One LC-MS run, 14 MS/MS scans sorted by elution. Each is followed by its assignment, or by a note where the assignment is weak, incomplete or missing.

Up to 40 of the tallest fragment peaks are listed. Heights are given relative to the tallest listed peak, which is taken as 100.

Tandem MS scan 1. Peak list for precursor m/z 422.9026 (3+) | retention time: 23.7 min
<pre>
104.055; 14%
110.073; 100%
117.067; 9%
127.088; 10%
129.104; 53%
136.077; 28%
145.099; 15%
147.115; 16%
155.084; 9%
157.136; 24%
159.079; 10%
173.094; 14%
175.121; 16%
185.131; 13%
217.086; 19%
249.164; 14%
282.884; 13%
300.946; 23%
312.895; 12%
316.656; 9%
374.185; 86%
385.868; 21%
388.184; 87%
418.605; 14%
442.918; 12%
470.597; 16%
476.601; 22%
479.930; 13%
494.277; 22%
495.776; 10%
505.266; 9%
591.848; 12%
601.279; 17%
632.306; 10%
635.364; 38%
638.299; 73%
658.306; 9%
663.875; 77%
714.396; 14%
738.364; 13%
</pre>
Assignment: no confident match
Neutral mass: 1265.686 Da

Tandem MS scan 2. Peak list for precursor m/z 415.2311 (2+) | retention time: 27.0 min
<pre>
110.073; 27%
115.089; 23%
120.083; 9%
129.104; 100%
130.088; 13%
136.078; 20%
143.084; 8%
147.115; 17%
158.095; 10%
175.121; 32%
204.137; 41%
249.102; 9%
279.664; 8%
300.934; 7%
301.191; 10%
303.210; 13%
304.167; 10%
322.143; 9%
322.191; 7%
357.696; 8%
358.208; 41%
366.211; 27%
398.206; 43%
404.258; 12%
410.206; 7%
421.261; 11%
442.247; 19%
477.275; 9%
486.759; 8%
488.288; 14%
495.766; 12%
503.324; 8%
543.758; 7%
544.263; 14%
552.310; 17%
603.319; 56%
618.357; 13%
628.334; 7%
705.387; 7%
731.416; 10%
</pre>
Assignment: NPDVTVGK - 98%
Modified residues: none; Explained intensity: 36%; Bond coverage: 7 of 7; Protein's organism: Brochothrix thermosphacta; Neutral mass: 828.448 Da; Order taken from the database: none
Labelled peaks: 129.10 is y1-H2O, 130.09 is y1-NH3, 147.12 is y1, 204.14 is y2, 303.21 is y3, 358.21 is y7²⁺, 404.26 is y4, 503.32 is y5, 618.36 is y6

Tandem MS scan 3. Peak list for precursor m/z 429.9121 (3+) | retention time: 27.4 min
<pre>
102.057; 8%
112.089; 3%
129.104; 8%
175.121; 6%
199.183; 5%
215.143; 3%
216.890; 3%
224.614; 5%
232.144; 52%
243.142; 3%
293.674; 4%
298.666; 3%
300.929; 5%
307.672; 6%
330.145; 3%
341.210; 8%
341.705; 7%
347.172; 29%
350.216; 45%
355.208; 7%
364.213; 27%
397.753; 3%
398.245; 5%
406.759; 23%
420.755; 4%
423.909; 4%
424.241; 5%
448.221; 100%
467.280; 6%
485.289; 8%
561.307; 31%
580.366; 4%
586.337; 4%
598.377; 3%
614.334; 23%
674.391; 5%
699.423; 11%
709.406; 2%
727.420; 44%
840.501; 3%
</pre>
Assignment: none found
Neutral mass: 1286.714 Da

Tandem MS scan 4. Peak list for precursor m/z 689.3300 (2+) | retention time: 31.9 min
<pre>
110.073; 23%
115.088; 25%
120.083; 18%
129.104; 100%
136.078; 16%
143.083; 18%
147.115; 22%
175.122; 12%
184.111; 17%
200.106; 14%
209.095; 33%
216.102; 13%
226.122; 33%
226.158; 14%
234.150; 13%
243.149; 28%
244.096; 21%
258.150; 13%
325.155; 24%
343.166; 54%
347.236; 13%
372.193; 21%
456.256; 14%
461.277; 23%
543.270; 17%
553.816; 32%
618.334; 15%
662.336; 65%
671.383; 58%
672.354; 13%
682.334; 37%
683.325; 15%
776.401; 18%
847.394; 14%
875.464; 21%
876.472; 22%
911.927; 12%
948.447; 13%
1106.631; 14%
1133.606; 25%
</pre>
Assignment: unassigned
Neutral mass: 1376.645 Da

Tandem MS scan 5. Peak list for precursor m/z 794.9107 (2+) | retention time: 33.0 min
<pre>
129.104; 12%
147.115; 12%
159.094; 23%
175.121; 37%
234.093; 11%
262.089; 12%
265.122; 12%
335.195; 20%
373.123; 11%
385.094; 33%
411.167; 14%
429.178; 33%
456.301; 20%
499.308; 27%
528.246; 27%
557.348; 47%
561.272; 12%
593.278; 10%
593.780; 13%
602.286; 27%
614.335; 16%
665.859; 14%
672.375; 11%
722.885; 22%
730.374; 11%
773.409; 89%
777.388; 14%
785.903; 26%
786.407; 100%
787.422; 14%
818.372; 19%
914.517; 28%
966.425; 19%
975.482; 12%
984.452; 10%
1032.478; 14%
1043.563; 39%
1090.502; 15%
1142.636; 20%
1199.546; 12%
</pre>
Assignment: VRGNGGYVGDDNIPR - 55%
Neutral mass: 1587.807 Da
Labelled peaks: 175.12 is y1, 499.31 is y4, 593.78 is b12-H2O²⁺, 614.34 is y5, 785.90 is precursor-H2O²⁺, 786.41 is precursor-NH3²⁺, 975.48 is b10, 1090.50 is b11

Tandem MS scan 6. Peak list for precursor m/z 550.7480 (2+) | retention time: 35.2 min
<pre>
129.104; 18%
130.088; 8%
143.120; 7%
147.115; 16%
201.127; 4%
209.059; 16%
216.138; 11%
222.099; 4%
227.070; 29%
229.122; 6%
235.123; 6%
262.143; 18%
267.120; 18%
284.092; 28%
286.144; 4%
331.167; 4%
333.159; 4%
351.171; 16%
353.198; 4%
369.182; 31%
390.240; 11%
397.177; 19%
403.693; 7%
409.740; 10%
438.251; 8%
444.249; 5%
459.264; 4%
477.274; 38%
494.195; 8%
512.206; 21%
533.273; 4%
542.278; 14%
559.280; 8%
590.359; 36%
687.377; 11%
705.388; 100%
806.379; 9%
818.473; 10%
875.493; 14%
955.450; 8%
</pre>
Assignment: SLSSDDFSDK - 40%
Neutral mass: 1099.481 Da
Labelled peaks: 130.09 is y1-NH3, 147.12 is y1, 201.13 is b2, 262.14 is y2, 331.17 is y3-H2O

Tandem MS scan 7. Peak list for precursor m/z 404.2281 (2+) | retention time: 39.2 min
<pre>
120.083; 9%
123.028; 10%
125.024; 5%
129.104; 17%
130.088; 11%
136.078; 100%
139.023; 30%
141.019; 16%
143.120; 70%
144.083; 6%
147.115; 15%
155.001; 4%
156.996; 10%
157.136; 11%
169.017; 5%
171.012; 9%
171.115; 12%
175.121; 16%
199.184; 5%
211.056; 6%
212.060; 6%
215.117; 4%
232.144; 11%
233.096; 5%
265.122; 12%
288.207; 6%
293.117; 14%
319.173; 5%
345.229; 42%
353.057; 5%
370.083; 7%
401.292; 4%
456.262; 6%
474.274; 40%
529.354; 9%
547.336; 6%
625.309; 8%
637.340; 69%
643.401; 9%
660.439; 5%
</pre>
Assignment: GLYEIGR - 90%
Modified residues: none; Explained intensity: 63%; Bond coverage: 5 of 6; Protein's organism: Brochothrix thermosphacta; Neutral mass: 806.442 Da; Order taken from the database: G1-L2
Labelled peaks: 136.08 is imm Y, 143.12 is a2, 171.12 is b2, 175.12 is y1, 215.12 is y2-NH3, 232.14 is y2, 265.12 is internal YE-CO, 293.12 is internal YE, 319.17 is y5²⁺, 345.23 is y3, 456.26 is y4-H2O, 474.27 is y4, 637.34 is y5

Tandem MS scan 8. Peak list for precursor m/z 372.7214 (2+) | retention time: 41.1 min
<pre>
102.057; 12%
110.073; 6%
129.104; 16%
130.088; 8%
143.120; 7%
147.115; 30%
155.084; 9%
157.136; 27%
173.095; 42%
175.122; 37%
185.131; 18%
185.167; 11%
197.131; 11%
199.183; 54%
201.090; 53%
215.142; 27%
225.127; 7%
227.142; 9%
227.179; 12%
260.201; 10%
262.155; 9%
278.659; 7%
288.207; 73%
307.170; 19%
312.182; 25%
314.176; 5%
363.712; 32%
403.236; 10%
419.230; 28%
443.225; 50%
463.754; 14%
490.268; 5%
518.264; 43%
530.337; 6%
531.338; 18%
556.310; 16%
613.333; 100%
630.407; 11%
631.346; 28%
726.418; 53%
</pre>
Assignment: LADLANK - 25%; LEANGLK - 5%
Neutral mass: 743.428 Da
Labelled peaks for the first candidate: 130.09 is y1-NH3, 147.12 is y1, 157.14 is a2, 185.13 is b2, 307.17 is y6-H2O²⁺, 363.71 is precursor-H2O²⁺, 613.33 is y6-H2O, 631.35 is y6

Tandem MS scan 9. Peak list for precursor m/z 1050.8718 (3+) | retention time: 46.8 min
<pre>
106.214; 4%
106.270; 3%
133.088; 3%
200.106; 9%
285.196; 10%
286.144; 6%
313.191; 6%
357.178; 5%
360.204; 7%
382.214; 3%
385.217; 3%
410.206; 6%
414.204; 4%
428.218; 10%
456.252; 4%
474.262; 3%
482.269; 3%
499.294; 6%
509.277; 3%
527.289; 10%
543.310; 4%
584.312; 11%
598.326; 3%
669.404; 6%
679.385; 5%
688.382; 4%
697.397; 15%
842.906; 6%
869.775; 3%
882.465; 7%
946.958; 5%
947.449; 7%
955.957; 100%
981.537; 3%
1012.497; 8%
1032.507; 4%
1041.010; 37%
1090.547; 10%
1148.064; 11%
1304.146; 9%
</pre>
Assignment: no reliable match
Neutral mass: 3149.594 Da

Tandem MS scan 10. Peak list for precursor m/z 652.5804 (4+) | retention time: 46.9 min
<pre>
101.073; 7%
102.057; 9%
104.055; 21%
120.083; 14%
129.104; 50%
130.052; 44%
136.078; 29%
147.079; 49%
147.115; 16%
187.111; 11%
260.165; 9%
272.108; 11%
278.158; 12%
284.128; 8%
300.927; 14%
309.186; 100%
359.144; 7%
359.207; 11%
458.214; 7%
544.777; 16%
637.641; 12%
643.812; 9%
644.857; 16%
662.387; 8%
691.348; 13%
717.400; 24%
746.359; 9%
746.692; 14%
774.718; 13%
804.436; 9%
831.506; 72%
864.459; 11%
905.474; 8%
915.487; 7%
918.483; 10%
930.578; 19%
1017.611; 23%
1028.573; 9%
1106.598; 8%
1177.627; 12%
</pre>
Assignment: not identified
Neutral mass: 2606.292 Da

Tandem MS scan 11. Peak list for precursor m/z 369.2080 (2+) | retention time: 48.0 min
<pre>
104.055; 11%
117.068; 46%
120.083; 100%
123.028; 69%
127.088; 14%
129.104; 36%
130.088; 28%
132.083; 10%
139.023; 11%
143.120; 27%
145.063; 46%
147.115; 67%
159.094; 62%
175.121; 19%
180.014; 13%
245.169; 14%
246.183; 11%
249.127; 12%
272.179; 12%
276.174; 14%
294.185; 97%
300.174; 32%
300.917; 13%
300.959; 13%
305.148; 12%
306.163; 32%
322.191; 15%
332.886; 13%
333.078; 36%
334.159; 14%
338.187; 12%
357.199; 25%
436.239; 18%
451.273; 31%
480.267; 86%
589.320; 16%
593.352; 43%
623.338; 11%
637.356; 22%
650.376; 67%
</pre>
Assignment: none found
Neutral mass: 736.401 Da

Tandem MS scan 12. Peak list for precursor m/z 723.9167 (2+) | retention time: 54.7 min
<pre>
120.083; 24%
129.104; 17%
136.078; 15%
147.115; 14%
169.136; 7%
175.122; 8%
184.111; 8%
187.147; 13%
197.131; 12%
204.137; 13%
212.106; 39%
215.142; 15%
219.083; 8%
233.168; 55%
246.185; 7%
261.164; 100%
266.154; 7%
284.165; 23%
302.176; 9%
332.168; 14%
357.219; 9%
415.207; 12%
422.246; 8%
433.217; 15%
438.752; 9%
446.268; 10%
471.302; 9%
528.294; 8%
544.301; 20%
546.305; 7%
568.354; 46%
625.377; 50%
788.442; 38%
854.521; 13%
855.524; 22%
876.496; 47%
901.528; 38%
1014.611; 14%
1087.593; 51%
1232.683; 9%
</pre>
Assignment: LTSMILYGPPGIGK - 99%
Modified residues: none; Explained intensity: 49%; Bond coverage: 10 of 13; Neutral mass: 1445.819 Da; Order taken from the database: L1-T2, P10-I12
Labelled peaks: 129.10 is y1-H2O, 136.08 is imm Y, 147.12 is y1, 187.15 is a2, 197.13 is b2-H2O, 204.14 is y2, 215.14 is b2, 219.08 is internal SM, 284.17 is b3-H2O, 302.18 is b3, 332.17 is internal SMI, 357.22 is y4-NH3, 415.21 is b4-H2O, 422.25 is internal PPGIG, 433.22 is b4, 471.30 is y5, 528.29 is b5-H2O, 546.31 is b5, 568.35 is y6, 625.38 is y7, 788.44 is y8, 901.53 is y9, 1014.61 is y10, 1232.68 is y12

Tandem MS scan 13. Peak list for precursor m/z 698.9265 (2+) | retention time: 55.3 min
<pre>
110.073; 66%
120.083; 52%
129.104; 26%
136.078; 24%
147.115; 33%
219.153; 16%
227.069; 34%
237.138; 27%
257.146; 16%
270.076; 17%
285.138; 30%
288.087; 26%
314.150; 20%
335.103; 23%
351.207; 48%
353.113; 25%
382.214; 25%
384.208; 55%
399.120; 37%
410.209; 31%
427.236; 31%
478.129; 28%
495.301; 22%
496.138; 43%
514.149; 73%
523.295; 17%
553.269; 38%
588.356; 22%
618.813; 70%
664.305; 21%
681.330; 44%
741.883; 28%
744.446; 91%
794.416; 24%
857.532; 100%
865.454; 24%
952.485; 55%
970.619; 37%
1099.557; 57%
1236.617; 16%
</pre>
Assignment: INAQIRIAQKNK - 55%
Neutral mass: 1395.838 Da
Labelled peaks: 129.10 is y1-H2O, 147.12 is y1, 410.21 is b4-NH3, 427.24 is b4, 523.30 is b5-NH3, 588.36 is y5

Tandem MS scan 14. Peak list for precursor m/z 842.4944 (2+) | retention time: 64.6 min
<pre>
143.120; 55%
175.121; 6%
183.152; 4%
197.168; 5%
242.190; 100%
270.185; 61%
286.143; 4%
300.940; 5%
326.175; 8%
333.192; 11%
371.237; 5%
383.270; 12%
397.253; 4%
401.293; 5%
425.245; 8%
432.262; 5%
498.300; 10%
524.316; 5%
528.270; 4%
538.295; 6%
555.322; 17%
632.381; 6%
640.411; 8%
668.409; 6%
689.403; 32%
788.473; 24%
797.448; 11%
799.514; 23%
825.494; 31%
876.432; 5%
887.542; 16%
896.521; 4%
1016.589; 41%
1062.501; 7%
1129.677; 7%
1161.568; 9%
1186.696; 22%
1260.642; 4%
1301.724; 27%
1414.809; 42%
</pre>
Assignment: no peptide assigned
Neutral mass: 1682.974 Da

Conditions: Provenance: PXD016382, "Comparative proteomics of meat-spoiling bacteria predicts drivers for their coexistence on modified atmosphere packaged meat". Sample conditions: material: bacterial cells; medium: meat simulation medium; time: exponential growth phase. Cleavage enzyme: trypsin. These are HCD spectra acquired on Q Exactive HF-X.